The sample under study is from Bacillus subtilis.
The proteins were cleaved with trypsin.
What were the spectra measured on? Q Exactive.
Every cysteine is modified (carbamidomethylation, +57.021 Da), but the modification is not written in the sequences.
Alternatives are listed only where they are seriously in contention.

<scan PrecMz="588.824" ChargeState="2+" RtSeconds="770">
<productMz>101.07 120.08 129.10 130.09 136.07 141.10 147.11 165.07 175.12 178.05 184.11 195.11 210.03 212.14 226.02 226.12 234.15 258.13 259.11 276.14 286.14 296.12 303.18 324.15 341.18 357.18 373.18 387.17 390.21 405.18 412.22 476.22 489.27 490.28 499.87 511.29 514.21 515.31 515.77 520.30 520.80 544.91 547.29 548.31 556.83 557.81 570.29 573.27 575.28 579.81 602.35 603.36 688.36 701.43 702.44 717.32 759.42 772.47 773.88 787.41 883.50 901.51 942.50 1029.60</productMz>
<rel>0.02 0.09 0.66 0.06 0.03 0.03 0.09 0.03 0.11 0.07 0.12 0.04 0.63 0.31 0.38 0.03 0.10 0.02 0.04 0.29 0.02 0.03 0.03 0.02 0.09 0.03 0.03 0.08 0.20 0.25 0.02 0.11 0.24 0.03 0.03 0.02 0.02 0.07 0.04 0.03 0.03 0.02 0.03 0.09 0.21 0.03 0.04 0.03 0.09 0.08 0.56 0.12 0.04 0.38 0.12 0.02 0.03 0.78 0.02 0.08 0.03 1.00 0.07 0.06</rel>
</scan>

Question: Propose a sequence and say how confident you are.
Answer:
1. M[Oxidation]KEAVIVSGAR: almost certain

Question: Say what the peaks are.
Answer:
y(9): 901.51
y(8): 772.47
y(6): 602.35
y(7): 701.43
b(2)-CH4SO: 212.14
b(2): 276.14
b(3): 405.18
y(5): 489.27
precursor-CH4SO(2+): 556.83
y(4): 390.21
y(1): 175.12
b(4): 476.22
b(3)-CH4SO: 341.18
b(5): 575.28
precursor-H2O(2+): 579.81
b(3)-H2O: 387.17
y(10)(2+): 515.31
y(10): 1029.60
b(2)-NH3: 259.11
b(6): 688.36
a(5): 547.29
y(9)-H2O: 883.50
y(4)-NH3: 373.18
y(3): 303.18
b(2)-H2O: 258.13
b(4)-CH4SO: 412.22